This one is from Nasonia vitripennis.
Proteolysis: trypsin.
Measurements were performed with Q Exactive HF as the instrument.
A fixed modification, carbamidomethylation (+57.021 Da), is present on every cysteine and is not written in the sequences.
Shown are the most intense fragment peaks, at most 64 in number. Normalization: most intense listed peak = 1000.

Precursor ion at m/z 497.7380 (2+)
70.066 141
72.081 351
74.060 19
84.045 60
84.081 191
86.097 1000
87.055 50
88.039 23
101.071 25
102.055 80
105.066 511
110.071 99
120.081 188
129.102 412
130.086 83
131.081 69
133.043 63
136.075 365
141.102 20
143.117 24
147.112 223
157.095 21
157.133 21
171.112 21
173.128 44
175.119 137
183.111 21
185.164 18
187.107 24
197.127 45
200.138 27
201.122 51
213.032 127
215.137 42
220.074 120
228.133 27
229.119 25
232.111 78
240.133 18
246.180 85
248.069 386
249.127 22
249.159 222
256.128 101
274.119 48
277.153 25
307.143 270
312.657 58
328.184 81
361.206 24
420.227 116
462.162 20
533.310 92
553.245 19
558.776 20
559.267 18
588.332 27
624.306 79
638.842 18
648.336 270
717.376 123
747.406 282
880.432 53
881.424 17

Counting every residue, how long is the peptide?
8 residues in total.

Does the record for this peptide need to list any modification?
None.

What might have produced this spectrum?
SCVDILCK
Estimated probability: 0.99

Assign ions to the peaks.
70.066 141 ?
72.081 351 imm. V
74.060 19 ?
84.045 60 ?
84.081 191 imm. K-NH3
86.097 1000 imm. L/I
87.055 50 ?
88.039 23 imm. D
101.071 25 ?
102.055 80 ?
105.066 511 ?
110.071 99 ?
120.081 188 ?
129.102 412 y(1)-H2O
130.086 83 y(1)-NH3
131.081 69 ?
133.043 63 imm. C(cam)
136.075 365 ?
141.102 20 ?
143.117 24 ?
147.112 223 y(1)
157.095 21 ?
157.133 21 ?
171.112 21 ?
173.128 44 ?
175.119 137 ?
183.111 21 ?
185.164 18 ?
187.107 24 ?
197.127 45 ?
200.138 27 ?
201.122 51 int DI-CO
213.032 127 ?
215.137 42 ?
220.074 120 a(2)
228.133 27 ?
229.119 25 int DI
232.111 78 ?
240.133 18 ?
246.180 85 ?
248.069 386 b(2)
249.127 22 ?
249.159 222 ?
256.128 101 ?
274.119 48 int LC
277.153 25 ?
307.143 270 y(2)
312.657 58 ?
328.184 81 int VDI
361.206 24 ?
420.227 116 y(3)
462.162 20 b(4)
533.310 92 y(4)
553.245 19 ?
558.776 20 ?
559.267 18 ?
588.332 27 ?
624.306 79 ?
638.842 18 ?
648.336 270 y(5)
717.376 123 ?
747.406 282 y(6)
880.432 53 ?
881.424 17 ?